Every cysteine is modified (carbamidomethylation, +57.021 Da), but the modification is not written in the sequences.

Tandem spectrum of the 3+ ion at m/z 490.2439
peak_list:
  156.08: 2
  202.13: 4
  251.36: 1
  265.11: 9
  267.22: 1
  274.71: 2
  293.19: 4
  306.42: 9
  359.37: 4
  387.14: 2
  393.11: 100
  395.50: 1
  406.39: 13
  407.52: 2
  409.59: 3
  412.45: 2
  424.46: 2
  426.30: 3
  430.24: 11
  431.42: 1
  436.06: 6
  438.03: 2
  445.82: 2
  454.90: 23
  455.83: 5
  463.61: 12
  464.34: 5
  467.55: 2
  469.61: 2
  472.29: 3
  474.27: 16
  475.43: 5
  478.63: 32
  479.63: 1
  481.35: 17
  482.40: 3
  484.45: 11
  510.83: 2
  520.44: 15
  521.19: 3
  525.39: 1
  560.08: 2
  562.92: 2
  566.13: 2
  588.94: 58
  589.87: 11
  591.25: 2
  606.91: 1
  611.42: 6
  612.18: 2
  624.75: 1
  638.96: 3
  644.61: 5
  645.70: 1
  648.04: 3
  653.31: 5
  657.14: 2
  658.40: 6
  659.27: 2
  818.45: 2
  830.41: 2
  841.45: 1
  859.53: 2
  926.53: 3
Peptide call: YEHIDSLHDALR
P(correct): 0.99
Next best: nothing close
Modified residues: none | Backbone bonds with an ion: 10 of 11 | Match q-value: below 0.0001 | Protein's organism: Eubacterium limosum
Fragment ions:
  393.11 y10^3+
  588.94 y10^2+
  454.90 y8-H2O^2+
  474.27 y4
  520.44 y9^2+
  406.39 y7^2+
  463.61 y8^2+
  484.45 p-H2O^3+
  430.24 b3
  306.42 y5^2+
  265.11 a2
  658.40 b5
  611.42 y5
  653.31 y11^2+
  475.43 y4 isotope
  293.19 b2
  359.37 y3
  926.53 y8
  638.96 b11-H2O^2+
  648.04 b11^2+
  591.25 b10^2+
  659.27 b5 isotope
  431.42 b3 isotope

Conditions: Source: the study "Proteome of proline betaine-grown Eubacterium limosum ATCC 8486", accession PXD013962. Taxon: Eubacterium limosum. Sample details: strain: ATCC 8486; material: cells; medium: defined medium with 50 mM proline betaine; treatment: growth substrate proline betaine. Protease: trypsin. The measurements were made on Orbitrap Fusion. The fragment scans are low resolution (about ±0.5 m/z).